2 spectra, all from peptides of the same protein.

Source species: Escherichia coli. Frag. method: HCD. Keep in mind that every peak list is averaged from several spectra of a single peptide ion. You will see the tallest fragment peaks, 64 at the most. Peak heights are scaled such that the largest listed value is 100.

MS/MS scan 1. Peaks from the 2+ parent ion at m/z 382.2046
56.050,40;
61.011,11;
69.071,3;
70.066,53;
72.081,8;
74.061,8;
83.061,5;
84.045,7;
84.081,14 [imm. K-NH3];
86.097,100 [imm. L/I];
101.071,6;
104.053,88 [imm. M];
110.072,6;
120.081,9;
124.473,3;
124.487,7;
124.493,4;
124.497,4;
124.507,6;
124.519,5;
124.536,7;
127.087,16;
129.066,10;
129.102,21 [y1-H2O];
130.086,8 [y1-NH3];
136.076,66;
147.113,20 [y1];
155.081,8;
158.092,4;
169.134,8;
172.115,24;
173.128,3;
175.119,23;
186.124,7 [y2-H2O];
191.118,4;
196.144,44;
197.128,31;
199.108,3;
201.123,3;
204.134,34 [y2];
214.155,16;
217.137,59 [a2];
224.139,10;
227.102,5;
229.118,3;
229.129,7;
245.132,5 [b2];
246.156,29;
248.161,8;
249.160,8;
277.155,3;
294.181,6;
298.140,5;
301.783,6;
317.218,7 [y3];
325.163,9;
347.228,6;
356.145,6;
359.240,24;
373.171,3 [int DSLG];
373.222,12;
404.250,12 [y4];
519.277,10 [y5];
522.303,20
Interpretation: MLDSLGK
Reliability: 99%
Competing matches: -

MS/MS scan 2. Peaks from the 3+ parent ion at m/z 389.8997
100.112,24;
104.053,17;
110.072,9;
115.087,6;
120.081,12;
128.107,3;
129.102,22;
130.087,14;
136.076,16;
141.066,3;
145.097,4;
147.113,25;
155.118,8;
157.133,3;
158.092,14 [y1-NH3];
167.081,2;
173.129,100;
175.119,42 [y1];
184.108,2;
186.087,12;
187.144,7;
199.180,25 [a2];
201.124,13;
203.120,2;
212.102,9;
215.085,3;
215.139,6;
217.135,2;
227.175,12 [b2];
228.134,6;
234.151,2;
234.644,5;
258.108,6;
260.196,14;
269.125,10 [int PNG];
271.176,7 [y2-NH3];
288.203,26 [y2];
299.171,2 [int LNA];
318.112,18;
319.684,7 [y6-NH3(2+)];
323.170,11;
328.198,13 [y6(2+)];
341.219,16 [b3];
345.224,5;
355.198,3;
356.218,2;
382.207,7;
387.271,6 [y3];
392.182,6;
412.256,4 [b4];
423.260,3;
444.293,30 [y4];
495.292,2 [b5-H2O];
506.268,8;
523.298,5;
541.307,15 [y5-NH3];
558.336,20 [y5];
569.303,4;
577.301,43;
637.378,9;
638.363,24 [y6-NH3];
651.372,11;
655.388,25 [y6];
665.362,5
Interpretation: LLNATPNGVIR
Reliability: 99%
Competing matches: -

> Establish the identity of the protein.
Cytosol non-specific dipeptidase (pepD, P15288).

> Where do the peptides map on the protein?
LLNATPNGVIR (323-333), MLDSLGK (378-384).

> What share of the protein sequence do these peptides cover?
4%, that is 18 of 485 residues.